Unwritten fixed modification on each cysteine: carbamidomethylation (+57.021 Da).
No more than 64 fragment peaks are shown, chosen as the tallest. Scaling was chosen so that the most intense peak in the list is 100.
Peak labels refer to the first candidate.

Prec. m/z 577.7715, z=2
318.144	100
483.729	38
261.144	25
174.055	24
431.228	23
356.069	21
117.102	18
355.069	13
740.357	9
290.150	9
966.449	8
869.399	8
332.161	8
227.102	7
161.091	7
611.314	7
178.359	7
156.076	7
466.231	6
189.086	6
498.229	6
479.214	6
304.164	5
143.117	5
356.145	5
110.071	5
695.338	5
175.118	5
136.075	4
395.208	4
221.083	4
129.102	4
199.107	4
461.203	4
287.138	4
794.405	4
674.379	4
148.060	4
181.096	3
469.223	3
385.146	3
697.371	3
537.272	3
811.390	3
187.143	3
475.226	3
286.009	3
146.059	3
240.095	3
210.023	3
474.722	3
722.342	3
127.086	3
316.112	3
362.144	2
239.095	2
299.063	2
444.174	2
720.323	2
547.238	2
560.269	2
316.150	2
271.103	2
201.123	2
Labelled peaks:
y1+ +H: 156.076
y2+ +D: 271.103
y3+ +N: 385.146
y4+ +L: 498.229
y5+ +L: 611.314
y6+ +E: 740.357
y7+ +E: 869.399
y8+ +P: 966.449
y8++: 483.729
b2+ +TS: 189.086
y6-H2O+: 722.342
y8-H2O++: 474.722
a2+: 161.091
internal PEE: 356.145
immonium H: 110.071
y8-H2O++ 13C: 475.226
Candidates:
1) TSPEELLNDH: secure, 99%
PTMs: none; Elemental formula: C48H75N13O20; Theoretical neutral mass: 1153.5251 Da; Precursor error: +2.9 ppm; Intensity explained: 24%; Bond coverage: 8 of 9; Measured neutral mass: 1153.528 Da; Specificity: one end was not made by the enzyme

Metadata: The analysed material came from Homo sapiens. Conditions of this sample: material: sperm; extract: acid-extracted protamines, gel bands of protamine 1 and 2. The digest was prepared with trypsin. The spectra were recorded on Orbitrap Fusion Lumos.